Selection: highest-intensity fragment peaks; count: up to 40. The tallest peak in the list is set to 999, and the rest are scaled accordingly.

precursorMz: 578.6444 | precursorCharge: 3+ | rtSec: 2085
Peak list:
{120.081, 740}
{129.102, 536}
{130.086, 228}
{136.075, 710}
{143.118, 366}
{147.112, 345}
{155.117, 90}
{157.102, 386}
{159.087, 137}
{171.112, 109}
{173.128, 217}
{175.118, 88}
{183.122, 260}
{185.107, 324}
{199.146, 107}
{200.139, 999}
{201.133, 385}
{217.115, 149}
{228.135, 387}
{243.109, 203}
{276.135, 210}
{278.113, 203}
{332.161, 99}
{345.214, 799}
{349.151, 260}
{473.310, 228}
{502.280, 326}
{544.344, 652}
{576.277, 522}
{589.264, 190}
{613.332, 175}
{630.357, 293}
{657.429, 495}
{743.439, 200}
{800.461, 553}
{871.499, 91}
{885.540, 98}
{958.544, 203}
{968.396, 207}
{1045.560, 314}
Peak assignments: [(147.112, "y_1 +K"), (630.357, "y_5"), (743.439, "y_6 +L"), (800.461, "y_7 +G"), (871.499, "y_8 +A"), (1045.560, "y_10 +SS"), (228.135, "b_2 +NI"), (576.277, "b_5 +YNA"), (129.102, "y_1-H2O"), (130.086, "y_1-NH3"), (613.332, "y_5-NH3"), (200.139, "a_2"), (349.151, "YNA internal"), (136.075, "Imm-Y")]
Peptide: NIYNALSSAGLQNQIK (confident)
Modified residues: none
Molecular formula: C75H124N22O25
Precursor error: +0.3 ppm

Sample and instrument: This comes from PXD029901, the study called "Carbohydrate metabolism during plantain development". Origin (species): Musa AAB Group. The protein sample was treated with trypsin for digestion. Which instrument? Q Exactive.